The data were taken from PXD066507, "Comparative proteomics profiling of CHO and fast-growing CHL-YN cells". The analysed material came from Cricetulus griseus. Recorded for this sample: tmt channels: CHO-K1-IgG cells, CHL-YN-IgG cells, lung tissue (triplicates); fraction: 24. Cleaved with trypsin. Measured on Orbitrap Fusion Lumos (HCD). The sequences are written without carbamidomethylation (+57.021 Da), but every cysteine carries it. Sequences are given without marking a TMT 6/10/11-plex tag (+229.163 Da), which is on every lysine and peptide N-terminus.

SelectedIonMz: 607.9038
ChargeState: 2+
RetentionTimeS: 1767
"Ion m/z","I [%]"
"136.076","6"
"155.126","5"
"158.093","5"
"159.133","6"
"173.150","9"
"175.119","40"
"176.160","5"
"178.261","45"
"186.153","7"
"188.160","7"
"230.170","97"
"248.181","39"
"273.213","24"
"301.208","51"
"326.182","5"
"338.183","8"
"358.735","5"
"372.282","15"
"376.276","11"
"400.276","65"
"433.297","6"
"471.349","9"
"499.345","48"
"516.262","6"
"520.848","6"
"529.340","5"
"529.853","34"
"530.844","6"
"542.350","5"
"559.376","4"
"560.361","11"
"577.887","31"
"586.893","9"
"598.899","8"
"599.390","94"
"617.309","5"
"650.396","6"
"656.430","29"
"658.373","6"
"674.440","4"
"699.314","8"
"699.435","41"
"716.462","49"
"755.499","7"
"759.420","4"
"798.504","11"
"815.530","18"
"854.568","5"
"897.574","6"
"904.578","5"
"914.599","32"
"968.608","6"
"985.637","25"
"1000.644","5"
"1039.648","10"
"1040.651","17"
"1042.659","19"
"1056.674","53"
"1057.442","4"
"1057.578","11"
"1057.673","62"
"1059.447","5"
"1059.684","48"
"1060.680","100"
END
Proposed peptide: AVVPSKR [fairly high]
Chemical formula: C49[13C]8H101N13[15N]2O13
Intensity explained: 47%
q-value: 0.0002
Precursor neutral mass: 1213.793 Da
Residues whose order the peaks leave open: P4-K6
Peak assignments: 158.093 = y1-NH3, 175.119 = y1, 230.170 = intact tag, 273.213 = a1, 301.208 = b1, 358.735 = y4²⁺, 372.282 = a2, 400.276 = b2, 471.349 = a3, 499.345 = b3, 520.848 = b6²⁺, 542.350 = int PSK, 598.899 = p-H2O²⁺, 599.390 = p-NH3²⁺, 699.435 = y4-NH3, 716.462 = y4, 798.504 = y5-NH3, 815.530 = y5, 897.574 = y6-NH3, 914.599 = y6